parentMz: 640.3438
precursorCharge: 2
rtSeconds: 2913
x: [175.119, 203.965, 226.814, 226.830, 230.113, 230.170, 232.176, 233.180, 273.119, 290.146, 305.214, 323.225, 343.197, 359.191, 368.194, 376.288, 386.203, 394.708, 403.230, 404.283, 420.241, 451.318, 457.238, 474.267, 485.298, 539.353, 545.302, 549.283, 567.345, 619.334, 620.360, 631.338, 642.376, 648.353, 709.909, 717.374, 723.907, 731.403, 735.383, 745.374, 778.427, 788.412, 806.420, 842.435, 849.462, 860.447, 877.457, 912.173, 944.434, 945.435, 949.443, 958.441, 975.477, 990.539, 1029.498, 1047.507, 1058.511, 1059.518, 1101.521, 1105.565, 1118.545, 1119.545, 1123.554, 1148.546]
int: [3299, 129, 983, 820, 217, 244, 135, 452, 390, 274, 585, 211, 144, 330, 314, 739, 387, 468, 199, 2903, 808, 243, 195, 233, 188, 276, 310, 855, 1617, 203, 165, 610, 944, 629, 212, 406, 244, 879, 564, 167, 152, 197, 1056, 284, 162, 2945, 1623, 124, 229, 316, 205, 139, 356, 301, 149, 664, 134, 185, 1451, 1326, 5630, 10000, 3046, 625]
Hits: {"[TMTpro]-DEVSAALDR": "firm"}
Calculated monoisotopic mass: 1278.6740 Da | Mass error: -0.8 ppm | Explained intensity: 35% | Bonds covered: 8 of 8 | Precursor neutral mass: 1278.673 Da | Order taken from the database: none
Annotated peaks: 175.119 y1, 230.113 int(SAA), 273.119 y2-17, 290.146 y2, 305.214 tag ion, 343.197 int(SAAL), 386.203 y3-17, 403.230 y3, 420.241 b1, 457.238 y4-17, 474.267 y4, 545.302 y5, 549.283 b2, 620.360 a3, 631.338 p-18^2, 648.353 b3, 717.374 b4-18, 731.403 y7, 735.383 b4, 778.427 a5, 788.412 b5-18, 806.420 b5, 842.435 y8-18, 849.462 a6, 860.447 y8, 877.457 b6, 990.539 b7, 1105.565 b8

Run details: Enzyme: trypsin. MS instrument: Orbitrap Fusion Lumos.